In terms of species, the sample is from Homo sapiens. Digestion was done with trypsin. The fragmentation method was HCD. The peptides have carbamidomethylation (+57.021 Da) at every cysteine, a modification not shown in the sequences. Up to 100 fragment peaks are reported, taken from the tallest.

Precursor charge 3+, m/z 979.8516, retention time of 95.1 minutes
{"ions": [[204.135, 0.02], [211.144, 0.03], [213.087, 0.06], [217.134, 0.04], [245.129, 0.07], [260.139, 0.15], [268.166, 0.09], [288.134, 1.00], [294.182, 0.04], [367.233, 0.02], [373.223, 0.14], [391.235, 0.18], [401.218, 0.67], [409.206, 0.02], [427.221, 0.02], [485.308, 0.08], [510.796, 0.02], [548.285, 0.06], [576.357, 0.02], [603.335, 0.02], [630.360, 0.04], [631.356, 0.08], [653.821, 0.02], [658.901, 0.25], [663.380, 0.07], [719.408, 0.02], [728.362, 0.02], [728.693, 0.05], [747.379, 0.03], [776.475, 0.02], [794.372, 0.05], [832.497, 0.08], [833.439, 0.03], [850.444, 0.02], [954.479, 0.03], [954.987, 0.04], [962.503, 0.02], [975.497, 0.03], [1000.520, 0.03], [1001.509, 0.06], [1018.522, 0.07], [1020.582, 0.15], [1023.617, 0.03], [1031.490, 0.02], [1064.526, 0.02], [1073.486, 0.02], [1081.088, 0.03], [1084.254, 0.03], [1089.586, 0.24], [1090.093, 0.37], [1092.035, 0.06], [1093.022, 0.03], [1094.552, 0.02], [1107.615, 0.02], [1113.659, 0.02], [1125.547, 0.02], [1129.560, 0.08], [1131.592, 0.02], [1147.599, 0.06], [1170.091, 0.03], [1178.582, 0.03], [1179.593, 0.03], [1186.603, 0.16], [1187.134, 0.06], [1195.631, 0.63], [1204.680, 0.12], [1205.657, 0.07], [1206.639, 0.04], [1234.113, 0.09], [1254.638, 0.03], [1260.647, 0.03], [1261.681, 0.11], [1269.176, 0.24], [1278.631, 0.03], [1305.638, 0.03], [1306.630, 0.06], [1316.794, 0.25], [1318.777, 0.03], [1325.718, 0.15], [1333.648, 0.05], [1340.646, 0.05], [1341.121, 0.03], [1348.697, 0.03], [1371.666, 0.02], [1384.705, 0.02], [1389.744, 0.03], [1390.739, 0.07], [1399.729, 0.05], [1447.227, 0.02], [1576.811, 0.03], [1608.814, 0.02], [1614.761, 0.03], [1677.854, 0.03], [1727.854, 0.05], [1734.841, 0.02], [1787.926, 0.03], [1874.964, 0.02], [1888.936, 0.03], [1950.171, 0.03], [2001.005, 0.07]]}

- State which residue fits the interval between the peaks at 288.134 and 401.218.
  That is a gap of 113.084, so it matches leucine or isoleucine (L/I) (residue mass 113.084).

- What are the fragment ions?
  int. PD = 213.087, int. FP-CO = 217.134, int. FP = 245.129, a2 = 260.139, b2 = 288.134, y2 = 294.182, a3 = 373.223, y3 = 391.235, b3 = 401.218, y9^2 = 510.796, b4 = 548.285, y5 = 576.357, int. PFLSGK = 630.360, y12^2 = 631.356, y6 = 663.380, y7 = 776.475, y9 = 1020.582, y21-NH3^2 = 1081.088, y21^2 = 1089.586, y21^2 M+1 = 1090.093, y10 = 1107.615, b21-NH3^2 = 1129.560, y23-H2O^2 = 1186.603, y23-NH3^2 = 1187.134, y23^2 = 1195.631, y11 = 1204.680, y24-NH3^2 = 1260.647, y12 = 1261.681, y24^2 = 1269.176, y25^2 = 1325.718, y14 = 1389.744, y26-NH3^2 = 1390.739

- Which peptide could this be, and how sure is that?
  [Carbamyl]-PFLFPDYRIGLGEGAGPSPFLSGKPFK
ID confidence: confident, 99%

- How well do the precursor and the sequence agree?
  Theory gives m/z 979.8481; the error is then +3.6 ppm.

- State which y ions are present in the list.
  y2, y3, y5, y6, y7, y9, y10, y11, y12, y14, y21, y23, y24 and y25.